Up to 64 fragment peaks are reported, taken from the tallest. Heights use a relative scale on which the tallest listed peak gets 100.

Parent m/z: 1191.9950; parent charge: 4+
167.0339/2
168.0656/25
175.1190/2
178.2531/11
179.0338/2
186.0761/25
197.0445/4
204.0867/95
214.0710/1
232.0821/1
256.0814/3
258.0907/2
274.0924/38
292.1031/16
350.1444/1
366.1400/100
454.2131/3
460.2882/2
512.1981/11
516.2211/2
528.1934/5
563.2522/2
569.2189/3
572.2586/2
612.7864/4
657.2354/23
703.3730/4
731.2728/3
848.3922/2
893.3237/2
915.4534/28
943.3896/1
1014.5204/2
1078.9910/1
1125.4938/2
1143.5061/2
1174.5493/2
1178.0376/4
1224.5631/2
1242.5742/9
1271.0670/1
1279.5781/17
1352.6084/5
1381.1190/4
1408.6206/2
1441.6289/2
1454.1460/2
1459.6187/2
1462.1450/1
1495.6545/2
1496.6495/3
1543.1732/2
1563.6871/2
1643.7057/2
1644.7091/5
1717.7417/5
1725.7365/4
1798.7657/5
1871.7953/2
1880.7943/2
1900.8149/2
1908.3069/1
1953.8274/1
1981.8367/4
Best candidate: GLTFQQNASSM[Oxidation]C[Carbamidomethyl]VPDQDTAIR with an N-glycan of about 2409 Da, composition not settled, taking the precursor as the M+1 isotope peak
Match confidence: very likely
Alternative assignments: none found
Neutral mass: 4763.951 Da
What each peak is:
HexHexNAc 366.1400
HexNAc 204.0867
NeuAc-H2O 274.0924
y8 915.4534
HexNAc-H2O 186.0761
HexNAc-2H2O 168.0656
HexHexNAcNeuAc 657.2354
Y1^2+ 1279.5781
NeuAc 292.1031
HexHexNAcFuc 512.1981
Hex2HexNAc 528.1934
Y1+Fuc^2+ 1352.6084
Y2^2+ 1381.1190
Y0^2+ 1178.0376
y6 703.3730
y13 M+1 1496.6495
y10 1174.5493
y13 1495.6545
y1 175.1190
Y2+Fuc^2+ 1454.1460
y4 460.2882
y12 1408.6206
y9 1014.5204
Y4^2+ 1543.1732
Y3^2+ 1462.1450

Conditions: Taxonomy: Homo sapiens. The sample: run type: pooled QC. Cleavage enzyme: trypsin. Peptides were fragmented with HCD and the spectra were recorded on Orbitrap Fusion Lumos.